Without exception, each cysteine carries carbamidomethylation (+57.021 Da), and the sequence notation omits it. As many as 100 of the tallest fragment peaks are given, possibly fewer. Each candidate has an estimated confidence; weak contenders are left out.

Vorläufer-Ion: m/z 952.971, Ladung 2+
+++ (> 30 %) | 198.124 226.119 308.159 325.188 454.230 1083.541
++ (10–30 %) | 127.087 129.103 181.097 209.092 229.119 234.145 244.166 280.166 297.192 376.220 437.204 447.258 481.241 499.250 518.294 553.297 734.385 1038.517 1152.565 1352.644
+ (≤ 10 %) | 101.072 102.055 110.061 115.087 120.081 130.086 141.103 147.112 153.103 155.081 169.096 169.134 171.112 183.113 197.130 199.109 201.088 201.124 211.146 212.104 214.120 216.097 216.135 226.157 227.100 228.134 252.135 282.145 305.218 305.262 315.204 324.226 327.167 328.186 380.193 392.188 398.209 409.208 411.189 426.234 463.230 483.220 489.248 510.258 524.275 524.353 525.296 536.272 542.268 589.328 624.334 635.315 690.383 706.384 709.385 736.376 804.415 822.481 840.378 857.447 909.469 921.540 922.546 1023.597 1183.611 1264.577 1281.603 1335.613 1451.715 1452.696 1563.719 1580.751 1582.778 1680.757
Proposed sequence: [+26.0157]-QAVEVAENSFNTAAAAASK
Probability correct: 90%
Also possible: none close
Mods: an acetaldehyde adduct on the N-terminus
Calculated mass: 1903.9276 Da
Matched intensity: 70%
Bonds covered: 16 of 18
Protein: Phasin (phaP2, Q7WXD2)
Location: 155-173
Species: Cupriavidus necator
Assignments:
101.072  imm Q
102.055  imm E
120.081  imm F
127.087  a1
129.103  y1-H2O
130.086  y1-NH3
147.112  y1
155.081  b1
171.112  internal AV
198.124  a2
201.088  internal AE
201.124  internal VE-CO
209.092  b2-NH3
214.120  internal AAA
216.097  internal NT
216.135  y2-H2O
226.119  b2
229.119  internal VE
234.145  y2
297.192  a3
308.159  b3-NH3
325.188  b3
328.186  internal VEV
376.220  y4
426.234  a4
437.204  b4-NH3
447.258  y5
454.230  b4
518.294  y6
536.272  b5-NH3
553.297  b5
589.328  y7
624.334  b6
690.383  y8
804.415  y9
1038.517  y11
1152.565  y12
1264.577  y13-NH3
1281.603  y13
1335.613  y14-NH3
1352.644  y14
1451.715  y15
1563.719  y16-NH3
1580.751  y16

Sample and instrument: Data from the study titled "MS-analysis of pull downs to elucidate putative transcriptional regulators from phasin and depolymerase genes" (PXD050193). Organism: Cupriavidus necator H16. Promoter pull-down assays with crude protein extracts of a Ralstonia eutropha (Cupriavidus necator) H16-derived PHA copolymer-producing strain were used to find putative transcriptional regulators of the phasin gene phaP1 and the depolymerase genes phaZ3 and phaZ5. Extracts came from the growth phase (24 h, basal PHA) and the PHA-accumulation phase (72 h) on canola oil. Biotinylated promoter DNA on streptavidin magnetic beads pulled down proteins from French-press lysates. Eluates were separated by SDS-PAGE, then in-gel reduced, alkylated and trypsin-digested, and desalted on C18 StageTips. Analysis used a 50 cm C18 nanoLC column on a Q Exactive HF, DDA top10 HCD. Experimental condition: strain: Re2058/pCB113 (derived from H16); material: promoter pull-down eluate from crude protein extract; medium: mineral salts medium with canola oil and urea; treatment: promoter DNA pull-down. Digestion protease: trypsin. Measurements were performed with Q Exactive HF as the instrument. These are deconvoluted peaks, so an ion of higher charge, the precursor included, can appear at its 1+ m/z.